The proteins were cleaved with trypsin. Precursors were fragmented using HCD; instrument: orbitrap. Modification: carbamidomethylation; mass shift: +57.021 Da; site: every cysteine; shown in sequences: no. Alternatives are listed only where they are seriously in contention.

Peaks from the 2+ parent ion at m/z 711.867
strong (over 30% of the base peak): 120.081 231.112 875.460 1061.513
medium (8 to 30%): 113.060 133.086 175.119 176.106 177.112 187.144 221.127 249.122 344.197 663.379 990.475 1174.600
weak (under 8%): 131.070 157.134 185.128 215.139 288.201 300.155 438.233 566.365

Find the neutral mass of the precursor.
The m/z less the proton mass (1.00728), all multiplied by 2, is 1421.719 Da.

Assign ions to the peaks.
875.460 (y7+) | 120.081 (Imm-F) | 231.112 (b2-H2O+) | 1061.513 (y9+) | 221.127 (a2+) | 249.122 (b2+) | 344.197 (b3-H2O+) | 663.379 (y5+) | 1174.600 (y10+) | 990.475 (y8+) | 175.119 (y1+) | 187.144 (internal-TI-CO) | 438.233 (y7++) | 288.201 (y2+) | 300.155 (internal-IAD) | 215.139 (internal-TI) | 157.134 (internal-IA-CO) | 185.128 (internal-IA)

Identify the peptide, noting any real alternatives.
FTIADPDVFEIR
Posterior probability: 0.99

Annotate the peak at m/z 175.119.
The peak at m/z 175.119 comes from y1+, that is, the last residue (R), charge 1+.